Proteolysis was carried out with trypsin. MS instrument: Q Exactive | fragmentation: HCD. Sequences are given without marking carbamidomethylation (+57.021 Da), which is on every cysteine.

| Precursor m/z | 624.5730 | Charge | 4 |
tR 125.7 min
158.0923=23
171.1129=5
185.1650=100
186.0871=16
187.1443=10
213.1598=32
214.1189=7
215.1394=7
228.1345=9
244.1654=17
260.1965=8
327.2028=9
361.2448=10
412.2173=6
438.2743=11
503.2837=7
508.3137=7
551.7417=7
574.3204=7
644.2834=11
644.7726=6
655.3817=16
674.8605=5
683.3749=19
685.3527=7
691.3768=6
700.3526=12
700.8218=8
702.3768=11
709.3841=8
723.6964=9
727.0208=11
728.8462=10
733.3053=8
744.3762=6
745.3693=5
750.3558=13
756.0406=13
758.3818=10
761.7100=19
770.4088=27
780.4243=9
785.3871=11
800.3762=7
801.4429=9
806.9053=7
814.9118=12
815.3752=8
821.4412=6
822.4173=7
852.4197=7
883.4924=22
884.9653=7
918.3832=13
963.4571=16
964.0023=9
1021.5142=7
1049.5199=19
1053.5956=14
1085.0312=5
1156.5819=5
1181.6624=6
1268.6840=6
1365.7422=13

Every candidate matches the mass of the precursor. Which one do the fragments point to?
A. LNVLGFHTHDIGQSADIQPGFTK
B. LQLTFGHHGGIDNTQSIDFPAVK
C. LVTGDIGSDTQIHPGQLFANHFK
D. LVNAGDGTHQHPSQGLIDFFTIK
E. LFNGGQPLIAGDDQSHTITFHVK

Answer D: LVNAGDGTHQHPSQGLIDFFTIK. Matches among the b and y ions: 4 for A, 1 for B, 2 for C, 18 for D and 0 for E.

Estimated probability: 99%
Peak annotations: 260.1965 (y2 +IK), 361.2448 (y3 +T), 508.3137 (y4 +F), 655.3817 (y5 +F), 770.4088 (y6 +D), 883.4924 (y7 +I), 1053.5956 (y9 +GL), 1181.6624 (y10 +Q), 1268.6840 (y11 +S), 1365.7422 (y12 +P), 683.3749 (y12^2+), 1049.5199 (y19^2+), 1085.0312 (y20^2+ +A), 723.6964 (y20^3+), 761.7100 (y21^3+ +N), 213.1598 (b2 +LV), 327.2028 (b3 +N), 750.3558 (b15^2+), 674.8605 (y12-17^2+), 185.1650 (a2), 158.0923 (internal NA-28), 171.1129 (internal GL), 186.0871 (internal NA), 187.1443 (internal TI-28), 214.1189 (internal VN), 215.1394 (internal TI)